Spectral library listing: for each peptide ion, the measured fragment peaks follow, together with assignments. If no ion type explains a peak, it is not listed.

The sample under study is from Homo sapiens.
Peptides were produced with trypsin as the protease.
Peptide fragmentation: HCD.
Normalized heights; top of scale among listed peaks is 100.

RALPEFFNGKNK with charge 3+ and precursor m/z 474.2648
* 120.082 100.00 (imm F)
* 129.103 25.34 (y1-H2O)
* 147.114 2.35 (y1)
* 186.125 5.15 (int(GK))
* 219.646 1.82 (b4²⁺)
* 244.130 1.80 (y2-NH3)
* 261.157 6.54 (y2)
* 262.119 1.92 (int(FN))
* 300.168 1.76 (int(NGK))
* 313.236 3.06 (a3)
* 341.231 23.90 (b3)
* 414.211 1.82 (int(NGKN))
* 446.274 7.65 (y4)
* 539.334 9.25 (a5)
* 543.293 6.04 (y5-NH3)
* 560.318 11.32 (y5)
* 567.328 44.29 (b5)
* 686.401 6.56 (a6)
* 690.358 2.94 (y6-NH3)
* 707.387 9.49 (y6)
* 714.397 16.16 (b6)
* 854.458 1.83 (y7)
* 861.460 1.96 (b7)
Chance of being right: 99%

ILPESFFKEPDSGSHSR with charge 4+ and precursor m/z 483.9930
* 102.056 16.92 (imm E)
* 110.072 17.33 (imm H)
* 120.082 100.00 (imm F)
* 175.120 20.36 (y1)
* 199.182 74.28 (a2)
* 227.177 20.19 (b2)
* 314.137 11.19 (int(PES))
* 315.654 17.55 (y6²⁺)
* 421.694 27.34 (y8²⁺)
* 477.210 11.63 (y9-H2O²⁺)
* 543.267 11.89 (y5)
* 569.602 10.18 (y15³⁺)
* 630.299 33.91 (y6)
* 687.333 10.71 (b12-NH3²⁺)
* 736.370 12.36 (int(PESFFK))
* 740.846 12.95 (y13²⁺)
* 741.351 13.68 (y13²⁺ isotope)
* 745.327 13.35 (y7)
* 842.381 66.58 (y8)
* 971.424 20.13 (y9)
Chance of being right: 99%

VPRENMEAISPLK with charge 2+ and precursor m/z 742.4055
* 102.056 7.77 (imm E)
* 104.054 6.39 (imm M)
* 129.103 100.00 (y1-H2O)
* 130.087 20.14 (y1-NH3)
* 147.114 43.14 (y1)
* 260.199 9.50 (y2)
* 357.252 51.33 (y3)
* 444.285 29.95 (y4)
* 464.226 8.72 (b8²⁺)
* 555.281 7.88 (b10-H2O²⁺)
* 733.400 7.01 (precursor-H2O²⁺)
* 856.408 14.97 (b7)
* 927.442 21.65 (b8)
* 1012.530 17.75 (a9)
* 1040.526 23.67 (b9)
* 1099.569 9.35 (a10)
* 1109.547 16.98 (b10-H2O)
* 1127.559 38.73 (b10)
* 1309.698 6.80 (a12)
* 1337.695 10.22 (b12)
Chance of being right: 99%